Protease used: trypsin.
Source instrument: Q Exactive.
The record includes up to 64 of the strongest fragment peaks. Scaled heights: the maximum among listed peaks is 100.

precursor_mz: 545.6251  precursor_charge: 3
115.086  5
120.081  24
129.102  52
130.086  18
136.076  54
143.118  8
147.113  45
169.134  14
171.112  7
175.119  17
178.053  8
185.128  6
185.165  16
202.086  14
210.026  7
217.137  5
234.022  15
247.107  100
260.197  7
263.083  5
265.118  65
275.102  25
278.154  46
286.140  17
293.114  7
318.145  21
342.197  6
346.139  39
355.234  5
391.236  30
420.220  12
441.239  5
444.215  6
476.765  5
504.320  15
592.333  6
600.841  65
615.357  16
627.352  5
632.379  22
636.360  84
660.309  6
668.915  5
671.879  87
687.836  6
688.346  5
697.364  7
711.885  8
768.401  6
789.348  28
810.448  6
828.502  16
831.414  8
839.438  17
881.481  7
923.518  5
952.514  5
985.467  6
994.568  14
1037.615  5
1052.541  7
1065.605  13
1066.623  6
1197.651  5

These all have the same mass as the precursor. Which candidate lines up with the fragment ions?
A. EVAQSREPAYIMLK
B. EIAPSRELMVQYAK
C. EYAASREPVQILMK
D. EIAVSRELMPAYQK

C fits best. The b and y ions that match come to 5 for A, 1 for B, 10 for C and 2 for D.

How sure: 0.99
Ions assigned:
ion	m/z
y12^2+	671.879
y11^2+	636.360
y10^2+	600.841
a2	265.118
Y immonium	136.076
y1-H2O	129.102
y2	278.154
y1	147.113
b3-H2O	346.139
y3	391.236
b7-H2O	789.348
b2-H2O	275.102
y5	632.379
y1-NH3	130.086
y7	828.502
y5-NH3	615.357
y4	504.320
b2	293.114
b6-H2O	660.309
y10-NH3^2+	592.333
b9-H2O	985.467
int. QIL	355.234
y11-H2O^2+	627.352